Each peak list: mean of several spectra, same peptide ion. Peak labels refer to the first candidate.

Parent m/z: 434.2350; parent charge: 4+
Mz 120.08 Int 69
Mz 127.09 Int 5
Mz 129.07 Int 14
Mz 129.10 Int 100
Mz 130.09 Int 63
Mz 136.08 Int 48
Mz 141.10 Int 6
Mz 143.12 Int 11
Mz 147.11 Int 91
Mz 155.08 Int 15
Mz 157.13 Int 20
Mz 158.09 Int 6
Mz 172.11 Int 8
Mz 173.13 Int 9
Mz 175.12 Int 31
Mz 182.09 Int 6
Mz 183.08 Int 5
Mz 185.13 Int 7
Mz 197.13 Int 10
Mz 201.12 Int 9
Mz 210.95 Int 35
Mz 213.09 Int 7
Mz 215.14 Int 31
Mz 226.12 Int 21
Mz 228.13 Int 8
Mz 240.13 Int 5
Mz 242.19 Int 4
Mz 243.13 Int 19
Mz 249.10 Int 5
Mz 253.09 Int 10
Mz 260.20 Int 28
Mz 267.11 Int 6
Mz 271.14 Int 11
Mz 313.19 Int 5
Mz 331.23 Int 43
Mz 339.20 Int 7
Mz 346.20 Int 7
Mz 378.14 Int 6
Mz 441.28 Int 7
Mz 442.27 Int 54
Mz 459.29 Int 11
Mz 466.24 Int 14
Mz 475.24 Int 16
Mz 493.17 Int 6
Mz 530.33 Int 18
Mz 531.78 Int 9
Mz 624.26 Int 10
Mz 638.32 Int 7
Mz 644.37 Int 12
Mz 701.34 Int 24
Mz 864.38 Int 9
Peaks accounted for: 147.11 = y1 +K, 260.20 = y2 +L, 331.23 = y3 +A, 459.29 = y4 +Q, 530.33 = y5 +A, 644.37 = y6 +N, 243.13 = b2 +IE, 624.26 = b5 +EHD, 638.32 = b12(2+), 129.10 = y1-H2O, 130.09 = y1-NH3, 242.19 = y2-H2O, 441.28 = y4-H2O, 442.27 = y4-NH3, 215.14 = a2, 226.12 = PGA internal, 271.14 = AQA internal, 313.19 = QAL internal, 339.20 = PGAL internal
ID: IEEHDKPGALNAQALK [confident]
Mods: none
Chemical formula: C75H124N22O25
Theoretical neutral mass: 1732.9108 Da
From protein: Ribonuclease BN (rbn, P0A8V0)
Protein positions: 150-165
Protein's organism: Escherichia coli
Order taken from the database: I1-E2, E3-D5, K6-L10

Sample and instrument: The biological material was derived from Escherichia coli. Peptides were fragmented with HCD.